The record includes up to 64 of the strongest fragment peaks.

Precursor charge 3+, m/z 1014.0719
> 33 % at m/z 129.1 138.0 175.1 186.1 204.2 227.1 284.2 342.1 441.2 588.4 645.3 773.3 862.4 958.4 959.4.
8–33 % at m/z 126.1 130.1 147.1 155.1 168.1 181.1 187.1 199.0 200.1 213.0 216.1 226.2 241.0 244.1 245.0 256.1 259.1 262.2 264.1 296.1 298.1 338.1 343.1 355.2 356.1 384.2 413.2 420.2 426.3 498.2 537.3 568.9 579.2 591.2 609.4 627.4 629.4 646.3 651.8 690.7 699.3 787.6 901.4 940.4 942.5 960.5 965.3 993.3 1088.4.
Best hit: unknown
Observed mass: 3039.194 Da

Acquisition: Sample: Mus musculus. The spectra were recorded on Orbitrap Fusion Lumos. Fragment masses are of low resolution, good to about 0.5 m/z.